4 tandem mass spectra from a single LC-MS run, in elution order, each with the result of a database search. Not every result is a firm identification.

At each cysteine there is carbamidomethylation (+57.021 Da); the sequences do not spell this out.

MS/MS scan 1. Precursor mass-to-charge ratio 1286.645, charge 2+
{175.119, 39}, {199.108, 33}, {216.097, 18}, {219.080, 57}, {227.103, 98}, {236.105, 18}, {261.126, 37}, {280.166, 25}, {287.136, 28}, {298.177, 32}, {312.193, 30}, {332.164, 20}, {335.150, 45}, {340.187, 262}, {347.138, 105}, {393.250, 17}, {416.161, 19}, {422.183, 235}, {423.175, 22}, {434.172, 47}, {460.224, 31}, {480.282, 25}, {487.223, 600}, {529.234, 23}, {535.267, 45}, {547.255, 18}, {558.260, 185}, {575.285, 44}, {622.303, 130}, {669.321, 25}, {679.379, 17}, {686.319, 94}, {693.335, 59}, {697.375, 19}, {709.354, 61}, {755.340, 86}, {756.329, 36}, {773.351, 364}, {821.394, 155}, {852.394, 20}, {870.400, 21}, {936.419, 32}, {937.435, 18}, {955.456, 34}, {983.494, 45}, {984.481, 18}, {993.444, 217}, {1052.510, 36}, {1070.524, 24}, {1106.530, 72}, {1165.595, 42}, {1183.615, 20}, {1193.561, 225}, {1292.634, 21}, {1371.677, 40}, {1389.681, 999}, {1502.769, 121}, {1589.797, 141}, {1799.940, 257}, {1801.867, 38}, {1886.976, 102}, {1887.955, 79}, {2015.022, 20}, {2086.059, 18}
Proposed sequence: DVVM[Oxidation]T[Dehydrated]QTPLSLPVSLGDQASISCR
Confidence in the match: long shot, 30%
Close rivals: DVVM[Oxidation]TQT[Dehydrated]PLSLPVSLGDQASISCR - long shot, 30%; D[Dehydrated]VVM[Oxidation]TQTPLSLPVSLGDQASISCR - long shot, 25%
The site of the modification is ambiguous.
Explained peaks for the leading candidate:
175.119 y1
199.108 internal-TP
280.166 internal-PLS-H2O
287.136 internal-QAS
298.177 internal-PLS
312.193 internal-TPL
335.150 y2
422.183 y3
535.267 y4
622.303 y5
693.335 y6
709.354 b7-CH4SO
755.340 b7-H2O
756.329 b7-NH3
773.351 b7
821.394 y7
852.394 b8-H2O
870.400 b8
936.419 y8
983.494 b9
993.444 y9
1052.510 b10-H2O
1070.524 b10
1106.530 y10
1165.595 b11-H2O
1183.615 b11
1193.561 y11
1292.634 y12
1371.677 y13-H2O
1389.681 y13
1502.769 y14
1589.797 y15
1799.940 y17

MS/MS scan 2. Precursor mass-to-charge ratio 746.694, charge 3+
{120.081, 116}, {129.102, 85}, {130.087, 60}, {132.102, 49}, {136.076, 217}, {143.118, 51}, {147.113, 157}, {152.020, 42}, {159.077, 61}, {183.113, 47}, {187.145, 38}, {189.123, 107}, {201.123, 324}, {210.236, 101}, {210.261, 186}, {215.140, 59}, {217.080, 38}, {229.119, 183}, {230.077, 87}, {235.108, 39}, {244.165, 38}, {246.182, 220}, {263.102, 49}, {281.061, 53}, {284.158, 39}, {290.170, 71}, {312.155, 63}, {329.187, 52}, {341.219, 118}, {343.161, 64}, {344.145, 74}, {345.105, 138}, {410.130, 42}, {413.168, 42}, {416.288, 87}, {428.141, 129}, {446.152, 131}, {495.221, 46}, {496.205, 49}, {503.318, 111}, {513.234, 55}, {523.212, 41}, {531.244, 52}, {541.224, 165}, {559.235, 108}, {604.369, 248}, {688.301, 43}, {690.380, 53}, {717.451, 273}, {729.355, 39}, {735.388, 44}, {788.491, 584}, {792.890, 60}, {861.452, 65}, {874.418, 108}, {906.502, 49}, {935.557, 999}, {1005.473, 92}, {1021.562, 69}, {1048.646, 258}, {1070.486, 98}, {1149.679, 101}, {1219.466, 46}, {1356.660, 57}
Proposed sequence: VEDFYDIGEELGSGQFAIVK plus a sodium ion in place of a proton (+21.982 Da), site not determined
Confidence in the match: very likely, 90%
Source protein: Death-associated protein kinase 2 (DAPK2, Q9UIK4)
Explained peaks:
120.081 imm. F
129.102 y1-H2O
130.087 y1-NH3
136.076 imm. Y
147.113 y1
201.123 a2
229.119 b2
246.182 y2
344.145 b3
735.388 y14++
792.890 y15++
874.418 y16++
906.502 y9
1005.473 y18++
1219.466 b10
1356.660 y13

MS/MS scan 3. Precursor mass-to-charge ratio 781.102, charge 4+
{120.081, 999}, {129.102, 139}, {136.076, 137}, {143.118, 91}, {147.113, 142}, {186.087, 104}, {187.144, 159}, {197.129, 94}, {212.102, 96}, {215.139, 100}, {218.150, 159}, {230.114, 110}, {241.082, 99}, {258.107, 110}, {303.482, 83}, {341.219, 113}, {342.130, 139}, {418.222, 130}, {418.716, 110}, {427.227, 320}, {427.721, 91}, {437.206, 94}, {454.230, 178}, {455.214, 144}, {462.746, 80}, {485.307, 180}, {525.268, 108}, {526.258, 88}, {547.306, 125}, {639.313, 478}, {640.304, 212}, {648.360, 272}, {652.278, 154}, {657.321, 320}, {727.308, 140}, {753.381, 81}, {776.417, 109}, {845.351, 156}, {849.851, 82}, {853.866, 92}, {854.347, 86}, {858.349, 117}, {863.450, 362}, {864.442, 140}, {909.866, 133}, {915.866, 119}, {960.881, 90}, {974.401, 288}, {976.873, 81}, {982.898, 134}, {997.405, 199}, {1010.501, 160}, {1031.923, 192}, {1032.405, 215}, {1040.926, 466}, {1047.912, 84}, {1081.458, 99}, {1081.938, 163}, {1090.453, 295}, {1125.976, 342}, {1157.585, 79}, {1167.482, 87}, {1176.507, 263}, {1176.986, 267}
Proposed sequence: QETLANITAVSYDFDEEFFSQTSELAK, carrying a calcium ion in place of two protons (+37.947 Da) at an undetermined site
Confidence in the match: very likely, 90%
Source protein: Death-associated protein kinase 2 (DAPK2, Q9UIK4)
Explained peaks:
120.081 imm. F
129.102 y1-H2O
136.076 imm. Y
147.113 y1
186.087 internal-AN
187.144 internal-TL-CO
197.129 internal-TL-H2O
215.139 internal-TL
218.150 y2
230.114 a2
241.082 b2-NH3
258.107 b2
342.130 b3-NH3
454.230 b4-H2O
455.214 b4-NH3
525.268 b5-H2O
526.258 b5-NH3
547.306 y5
639.313 b6-H2O
640.304 b6-NH3
648.360 y6
657.321 b6
727.308 y12++
753.381 b7-NH3
776.417 y7
849.851 y14-NH3++
858.349 y14++
863.450 y8
915.866 y15++
997.405 y16++
1010.501 y9
1031.923 y17-H2O++
1032.405 y17-NH3++
1040.926 y17++
1081.458 y18-H2O++
1081.938 y18-NH3++
1090.453 y18++
1125.976 y19++
1157.585 y10
1167.482 y20-H2O++
1176.507 y20++

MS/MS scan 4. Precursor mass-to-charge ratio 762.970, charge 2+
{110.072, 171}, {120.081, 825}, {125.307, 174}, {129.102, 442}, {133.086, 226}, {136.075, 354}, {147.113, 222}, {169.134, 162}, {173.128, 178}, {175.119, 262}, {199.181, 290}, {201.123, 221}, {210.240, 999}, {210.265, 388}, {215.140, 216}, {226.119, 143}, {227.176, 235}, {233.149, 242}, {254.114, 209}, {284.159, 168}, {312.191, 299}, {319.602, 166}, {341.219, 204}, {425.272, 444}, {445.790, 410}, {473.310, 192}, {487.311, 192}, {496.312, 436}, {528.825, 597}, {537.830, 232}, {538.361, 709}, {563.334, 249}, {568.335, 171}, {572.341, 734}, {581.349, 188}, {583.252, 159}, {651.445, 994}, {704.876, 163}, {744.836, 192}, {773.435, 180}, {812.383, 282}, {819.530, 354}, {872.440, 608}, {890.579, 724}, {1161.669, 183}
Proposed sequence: TPIIIIPAATTSLIT
Confidence in the match: near certain, 99%
Modified residues: none; Source protein: Parafibromin (CDC73, Q6P1J9)
Explained peaks:
215.140 y2-H2O
233.149 y2
312.191 b3
425.272 b4
538.361 b5
651.445 b6
819.530 b8
890.579 b9
1161.669 b12-H2O

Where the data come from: Source species: Homo sapiens. Enzyme: trypsin. Recorded with HCD fragmentation (instrument: LTQ Orbitrap).